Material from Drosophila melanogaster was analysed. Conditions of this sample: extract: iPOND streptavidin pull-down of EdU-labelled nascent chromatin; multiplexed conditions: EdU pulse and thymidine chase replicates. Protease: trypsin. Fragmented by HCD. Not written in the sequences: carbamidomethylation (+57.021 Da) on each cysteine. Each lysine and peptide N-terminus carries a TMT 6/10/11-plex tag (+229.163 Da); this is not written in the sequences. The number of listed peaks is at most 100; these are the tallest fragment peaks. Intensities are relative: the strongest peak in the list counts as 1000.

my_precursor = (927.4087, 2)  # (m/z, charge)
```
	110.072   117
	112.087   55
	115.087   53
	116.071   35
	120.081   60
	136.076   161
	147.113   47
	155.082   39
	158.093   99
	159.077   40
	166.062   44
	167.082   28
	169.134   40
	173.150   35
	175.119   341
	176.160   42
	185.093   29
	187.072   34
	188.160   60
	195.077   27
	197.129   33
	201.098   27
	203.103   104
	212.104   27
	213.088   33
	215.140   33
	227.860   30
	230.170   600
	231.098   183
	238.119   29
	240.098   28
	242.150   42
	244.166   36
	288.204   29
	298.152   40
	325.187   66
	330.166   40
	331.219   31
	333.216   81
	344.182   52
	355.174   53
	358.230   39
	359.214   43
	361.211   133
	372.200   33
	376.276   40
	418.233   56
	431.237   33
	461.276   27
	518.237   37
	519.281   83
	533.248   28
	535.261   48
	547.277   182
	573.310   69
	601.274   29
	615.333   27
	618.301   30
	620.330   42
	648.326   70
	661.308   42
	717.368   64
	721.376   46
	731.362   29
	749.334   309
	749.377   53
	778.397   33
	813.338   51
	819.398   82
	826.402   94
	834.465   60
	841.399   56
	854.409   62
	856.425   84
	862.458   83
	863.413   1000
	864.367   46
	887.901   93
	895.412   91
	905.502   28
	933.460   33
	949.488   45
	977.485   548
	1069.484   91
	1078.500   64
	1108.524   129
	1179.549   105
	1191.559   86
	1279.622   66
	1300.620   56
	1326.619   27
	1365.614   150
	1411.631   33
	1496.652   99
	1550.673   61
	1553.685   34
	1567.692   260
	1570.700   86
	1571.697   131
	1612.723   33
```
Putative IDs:
1. MGETTIDMM[Oxidation]YGGM[Oxidation]R | 0.80
2. MGETTIDM[Oxidation]M[Oxidation]YGGMR | 0.10
The doubt is over which residue is modified.
Annotated peaks (top candidate): {"112.087": "Imm-R-NH3", "136.076": "Imm-Y", "158.093": "y1-NH3", "175.119": "y1", "230.170": "tag ion", "330.166": "TID internal", "333.216": "a1", "361.211": "b1", "372.200": "y4-CH4SO", "418.233": "b2", "519.281": "a3", "535.261": "y5-CH4SO", "547.277": "b3", "620.330": "a4", "648.326": "b4", "721.376": "a5", "731.362": "b5-H2O", "749.377": "b5", "813.338": "y7-CH4SO", "834.465": "a6", "862.458": "b6", "895.412": "p-CH4SO^2", "949.488": "a7", "977.485": "b7", "1108.524": "b8", "1191.559": "b9-CH4SO"}